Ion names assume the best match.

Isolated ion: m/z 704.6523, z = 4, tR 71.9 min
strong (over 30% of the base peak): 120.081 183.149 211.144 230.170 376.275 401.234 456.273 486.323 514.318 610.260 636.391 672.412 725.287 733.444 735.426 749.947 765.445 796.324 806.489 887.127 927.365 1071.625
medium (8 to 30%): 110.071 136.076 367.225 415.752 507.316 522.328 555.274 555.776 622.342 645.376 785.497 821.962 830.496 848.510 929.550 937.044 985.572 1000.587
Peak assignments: y1 = 376.275, y2 = 507.316, y3 = 622.342, y4 = 735.426, y5 = 848.510, y6 = 985.572, y12^2 = 821.962, b2 = 401.234, b3 = 514.318, b6 = 765.445, y5-H2O = 830.496, y5-H2O^2 = 415.752, a3 = 486.323, imm H = 110.071, imm Y = 136.076, tag ion = 230.170
Candidates:
#1 [TMT6plex]-GNLPPGPTPLPIIGNYHLIDMK[TMT6plex] - probable, 90%
Elemental formula: C125[13C]8H213N29[15N]2O33S
Calculated mass: 2814.5872 Da
Precursor mass error: -2.5 ppm
Share of listed intensity explained: 40%
Backbone bonds with an ion: 10 of 21
Measured neutral mass: 2814.580 Da

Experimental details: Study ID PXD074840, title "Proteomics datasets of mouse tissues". Material from Mus musculus was analysed. Sample details: strain: C57BL/6N; sex: male and female mixed in TMT set. Digestion was done with trypsin. For these measurements the instrument was Orbitrap Exploris 240 and fragmentation was done by HCD.